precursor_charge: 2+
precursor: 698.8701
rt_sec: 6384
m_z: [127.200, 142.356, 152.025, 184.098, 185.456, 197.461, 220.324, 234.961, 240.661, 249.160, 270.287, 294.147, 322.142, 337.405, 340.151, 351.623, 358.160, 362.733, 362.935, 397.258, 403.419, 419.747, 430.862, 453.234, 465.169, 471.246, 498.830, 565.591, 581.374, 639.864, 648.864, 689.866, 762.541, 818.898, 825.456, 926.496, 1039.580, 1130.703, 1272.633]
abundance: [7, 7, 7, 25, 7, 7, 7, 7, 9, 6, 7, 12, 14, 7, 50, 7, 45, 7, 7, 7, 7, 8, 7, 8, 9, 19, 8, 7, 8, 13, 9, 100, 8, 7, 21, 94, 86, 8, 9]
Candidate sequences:
1. EK(succ)ITDEIAHLK (0.99)
Mods: succinylation on K2 | Share of listed intensity explained: 64% | Cleavages seen: 5 of 10 | Protein: Sphingolipid long chain base-responsive protein LSP1 (LSP1, Q12230) | Protein positions: 147-157 | Observed mass: 1395.726 Da
Fragment assignments:
ion	m/z
p-H2O++	689.87
y8	926.50
y9	1039.58
b2-H2O	340.15
b2	358.16
y7	825.46
b3	471.25
b3-H2O	453.23
y5	581.37
y3	397.26

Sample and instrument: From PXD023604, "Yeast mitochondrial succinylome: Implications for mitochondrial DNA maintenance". The specimen is from Saccharomyces cerevisiae. Mitoplast proteins acetone-precipitated, reduced, alkylated, trypsin-digested, oxidised with H2O2, C18 SPE; 5% kept for protein background, 95% enriched with anti-succinyllysine antibody resin; LC-MS/MS on LTQ Orbitrap Elite. Experimental condition: material: mitochondria (mitoplasts); genotype: wild type; extract: anti-succinyllysine enrichment. Proteolysis: trypsin. Measured on LTQ Orbitrap Elite (HCD).